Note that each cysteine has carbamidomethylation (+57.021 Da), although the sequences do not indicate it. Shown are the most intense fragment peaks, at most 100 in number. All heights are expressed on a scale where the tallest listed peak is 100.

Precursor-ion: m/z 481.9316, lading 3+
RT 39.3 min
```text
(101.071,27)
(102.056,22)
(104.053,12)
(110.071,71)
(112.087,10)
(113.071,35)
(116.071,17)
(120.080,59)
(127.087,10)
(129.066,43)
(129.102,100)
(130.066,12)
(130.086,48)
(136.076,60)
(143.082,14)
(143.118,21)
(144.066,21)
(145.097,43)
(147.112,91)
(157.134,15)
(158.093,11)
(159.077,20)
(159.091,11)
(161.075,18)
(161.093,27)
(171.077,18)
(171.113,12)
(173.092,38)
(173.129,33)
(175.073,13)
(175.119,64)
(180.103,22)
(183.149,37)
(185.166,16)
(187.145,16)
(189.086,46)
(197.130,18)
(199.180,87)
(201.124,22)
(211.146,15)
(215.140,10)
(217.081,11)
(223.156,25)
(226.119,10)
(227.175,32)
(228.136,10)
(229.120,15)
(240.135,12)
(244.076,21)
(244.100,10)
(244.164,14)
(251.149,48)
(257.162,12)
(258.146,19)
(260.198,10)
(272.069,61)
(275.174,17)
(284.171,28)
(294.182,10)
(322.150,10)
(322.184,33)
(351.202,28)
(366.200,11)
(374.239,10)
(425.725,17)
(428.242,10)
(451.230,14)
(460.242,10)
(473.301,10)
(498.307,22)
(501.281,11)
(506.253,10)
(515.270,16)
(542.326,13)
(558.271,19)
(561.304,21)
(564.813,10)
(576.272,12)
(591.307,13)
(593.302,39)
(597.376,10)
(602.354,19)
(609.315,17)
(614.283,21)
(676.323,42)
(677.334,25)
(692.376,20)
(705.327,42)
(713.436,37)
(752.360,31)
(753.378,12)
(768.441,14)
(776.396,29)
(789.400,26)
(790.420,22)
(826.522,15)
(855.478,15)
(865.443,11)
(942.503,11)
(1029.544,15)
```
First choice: ILTSSSSGNVTLHK [almost certain]
Molecular formula: C61H106N18O22
Error: +0.0 ppm
Matched intensity: 24%
Observed mass: 1442.773 Da
Residues whose order the peaks leave open: T3-S4, G8-N9, T11-L12
Fragment matches:
* 129.102 = y1-H2O
* 147.112 = y1
* 199.180 = a2
* 110.071 = imm H
* 130.086 = y1-NH3
* 227.175 = b2
* 284.171 = y2
* 498.307 = y4
* 609.315 = y12^2
* 515.270 = y10^2
* 855.478 = y8
* 1029.544 = y10
* 768.441 = y7
* 942.503 = y9
* 428.242 = y8^2
* 597.376 = y5

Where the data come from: Protease for the digest: trypsin. These are HCD spectra acquired on Q Exactive HF-X.